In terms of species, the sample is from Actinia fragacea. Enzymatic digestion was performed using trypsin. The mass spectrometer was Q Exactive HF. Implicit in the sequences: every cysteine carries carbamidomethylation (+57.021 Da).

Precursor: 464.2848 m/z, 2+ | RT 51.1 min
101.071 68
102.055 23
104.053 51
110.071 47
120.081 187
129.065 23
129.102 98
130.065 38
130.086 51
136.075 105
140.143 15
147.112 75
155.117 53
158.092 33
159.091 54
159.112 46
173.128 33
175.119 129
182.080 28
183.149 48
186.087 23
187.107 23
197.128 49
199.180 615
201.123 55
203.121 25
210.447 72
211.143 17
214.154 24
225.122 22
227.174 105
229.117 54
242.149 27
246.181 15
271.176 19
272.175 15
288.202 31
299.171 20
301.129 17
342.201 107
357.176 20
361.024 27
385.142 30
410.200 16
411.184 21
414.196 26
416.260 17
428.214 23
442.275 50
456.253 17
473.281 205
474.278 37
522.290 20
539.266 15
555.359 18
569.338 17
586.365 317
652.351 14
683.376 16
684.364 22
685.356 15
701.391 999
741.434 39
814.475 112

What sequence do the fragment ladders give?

Precursor neutral mass is 926.555 Da (m/z 464.2848, charge state 2+).

y-ion series, C-terminus onward, starting at 19.018 (water plus a proton):
y1 175.119: +156.101 = R
y2 288.202: +113.083 = L/I
y3 416.260: +128.058 = Q
y4 473.281: +57.021 = G
y5 586.365: +113.084 = L/I
y6 701.391: +115.026 = D
y7 814.475: +113.084 = L/I
Subtract the last y ion from the whole peptide (MH+): 113.09 = L/I

b series from the N-terminal end, starting value H+ (1.007):
b2 227.174: +226.167 = maybe L/I + L/I
b3 342.201: +115.027 = D

The assignment is LIDLGQLR, and calculation gives its mass as 926.555 Da. Caveat: nothing in these steps tells L from I.

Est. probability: 99%
Peaks accounted for: 175.12 [y1], 288.20 [y2], 416.26 [y3], 473.28 [y4], 586.37 [y5], 701.39 [y6], 814.48 [y7], 227.17 [b2], 342.20 [b3], 158.09 [y1-NH3], 271.18 [y2-NH3], 456.25 [y4-NH3], 569.34 [y5-NH3], 683.38 [y6-H2O], 684.36 [y6-NH3], 199.18 [a2], 186.09 [int. GQ], 201.12 [int. ID-CO], 214.15 [int. QL-CO], 229.12 [int. ID], 242.15 [int. QL], 299.17 [int. LGQ], 414.20 [int. DLGQ], 101.07 [immonium Q]